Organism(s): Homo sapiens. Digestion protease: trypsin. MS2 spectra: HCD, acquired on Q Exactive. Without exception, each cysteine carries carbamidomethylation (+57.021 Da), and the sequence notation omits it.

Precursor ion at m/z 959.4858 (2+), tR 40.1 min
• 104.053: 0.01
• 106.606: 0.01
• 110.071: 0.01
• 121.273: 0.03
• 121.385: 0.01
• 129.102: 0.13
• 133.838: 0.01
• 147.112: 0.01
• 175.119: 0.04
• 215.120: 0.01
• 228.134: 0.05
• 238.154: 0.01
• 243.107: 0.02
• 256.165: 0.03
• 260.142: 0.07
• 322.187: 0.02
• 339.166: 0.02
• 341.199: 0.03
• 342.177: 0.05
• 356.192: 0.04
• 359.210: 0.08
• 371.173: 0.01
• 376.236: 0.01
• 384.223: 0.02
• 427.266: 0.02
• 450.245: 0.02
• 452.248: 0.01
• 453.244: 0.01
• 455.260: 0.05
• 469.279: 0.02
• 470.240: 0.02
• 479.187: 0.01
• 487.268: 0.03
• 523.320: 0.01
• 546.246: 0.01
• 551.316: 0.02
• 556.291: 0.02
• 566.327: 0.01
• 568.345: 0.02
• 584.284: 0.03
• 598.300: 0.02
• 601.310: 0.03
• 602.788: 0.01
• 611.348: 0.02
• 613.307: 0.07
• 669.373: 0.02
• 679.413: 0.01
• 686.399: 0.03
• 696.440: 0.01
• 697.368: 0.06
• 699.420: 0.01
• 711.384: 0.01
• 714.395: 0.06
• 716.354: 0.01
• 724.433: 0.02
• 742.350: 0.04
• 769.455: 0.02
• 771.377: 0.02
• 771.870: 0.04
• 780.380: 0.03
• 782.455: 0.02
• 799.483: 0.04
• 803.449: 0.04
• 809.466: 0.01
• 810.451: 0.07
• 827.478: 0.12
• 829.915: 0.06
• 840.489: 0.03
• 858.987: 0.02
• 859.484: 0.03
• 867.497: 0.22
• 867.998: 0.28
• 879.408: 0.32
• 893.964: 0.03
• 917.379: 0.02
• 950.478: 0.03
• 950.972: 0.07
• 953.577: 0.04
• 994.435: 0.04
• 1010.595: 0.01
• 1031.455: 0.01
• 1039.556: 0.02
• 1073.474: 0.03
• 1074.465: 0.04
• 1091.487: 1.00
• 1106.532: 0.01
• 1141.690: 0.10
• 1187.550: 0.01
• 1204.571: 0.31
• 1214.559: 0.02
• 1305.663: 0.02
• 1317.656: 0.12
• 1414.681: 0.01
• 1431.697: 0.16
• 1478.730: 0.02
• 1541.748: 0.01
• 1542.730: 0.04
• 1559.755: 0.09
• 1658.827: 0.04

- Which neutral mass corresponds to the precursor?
  1916.957 Da [(m/z − 1.00728) × 2].

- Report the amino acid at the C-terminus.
  R, arginine.

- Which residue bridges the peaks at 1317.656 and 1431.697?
  The interval measures 114.041 and matches asparagine (N), residue mass 114.043.

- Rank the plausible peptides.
  MKVQNLLPDHEYQFR
Match probability: 0.99

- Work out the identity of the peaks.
  imm M 104.053
imm H 110.071
y1 175.119
int(VQ) 228.134
int(QN) 243.107
b2 260.142
y2 322.187
b3-H2O 341.199
int(VQN) 342.177
int(QNL) 356.192
b3 359.210
y3 450.245
int(VQNL) 455.260
int(QNLL) 469.279
b4-NH3 470.240
int(PDHE) 479.187
b4 487.268
y8²⁺ 546.246
b5-NH3 584.284
b5 601.310
y9²⁺ 602.788
y4 613.307
a6 686.399
b6-NH3 697.368
b6 714.395
y11²⁺ 716.354
y5 742.350
y12-H2O²⁺ 771.377
y12-NH3²⁺ 771.870
y12²⁺ 780.380
a7 799.483
b7-H2O 809.466
b7-NH3 810.451
b7 827.478
y13²⁺ 829.915
y6 879.408
y14²⁺ 893.964
precursor-H2O²⁺ 950.478
precursor-NH3²⁺ 950.972
y7 994.435
b9 1039.556
y8-H2O 1073.474
y8-NH3 1074.465
y8 1091.487
y9-NH3 1187.550
y9 1204.571
b11 1305.663
y10 1317.656
y11-NH3 1414.681
y11 1431.697
y12-H2O 1541.748
y12-NH3 1542.730
y12 1559.755
y13 1658.827